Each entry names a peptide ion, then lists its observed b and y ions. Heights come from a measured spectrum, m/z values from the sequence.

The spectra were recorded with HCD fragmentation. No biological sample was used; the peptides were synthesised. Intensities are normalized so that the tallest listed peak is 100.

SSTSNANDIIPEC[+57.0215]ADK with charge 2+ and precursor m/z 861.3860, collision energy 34
147.113 3 y1
175.071 2 b2
262.140 3 y2
276.119 1 b3
333.177 4 y3
477.194 1 b5
493.208 16 y4
548.231 4 b6
622.250 4 y5
719.303 100 y6
777.301 3 b8
832.387 18 y7
890.385 2 b9
945.471 6 y8
1060.498 6 y9
1174.541 7 y10
1245.578 6 y11
1359.621 3 y12
1446.653 2 y13

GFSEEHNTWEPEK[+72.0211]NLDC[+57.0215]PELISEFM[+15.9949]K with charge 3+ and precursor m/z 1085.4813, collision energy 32
147.113 37 y1
205.097 6 b2
294.148 13 y2
329.149 4 y5++
555.281 48 y9++
657.291 40 y5
657.773 46 b11++
692.810 3 y11++
770.375 35 y6
801.316 52 b7
879.374 50 b14++
902.364 59 b8
935.916 18 b15++
1084.000 47 y17++
1088.443 31 b9
1109.555 100 y9
1217.486 86 b10
1443.581 19 b12

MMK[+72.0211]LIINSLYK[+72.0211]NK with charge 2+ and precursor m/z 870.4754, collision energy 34
147.113 8 y1
261.156 15 y2
263.088 8 b2
461.272 36 y3
463.204 100 b3
576.288 21 b4
624.335 28 y4
689.372 8 b5
737.419 10 y5
824.451 17 y6
938.494 32 y7
1051.578 43 y8
1164.662 38 y9
1277.746 22 y10
1477.862 5 y11

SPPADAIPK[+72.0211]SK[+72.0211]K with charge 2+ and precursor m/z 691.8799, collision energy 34
147.113 23 y1
185.092 30 b2
282.145 7 b3
347.229 8 y2
353.182 3 b4
434.261 14 y3
468.209 3 b5
475.253 3 b9++
539.246 8 b6
599.838 5 y10++
634.377 3 y4
648.364 56 y11++
652.330 7 b7
731.430 100 y5
844.514 8 y6
915.551 12 y7
1030.578 14 y8
1101.615 14 y9
1198.668 60 y10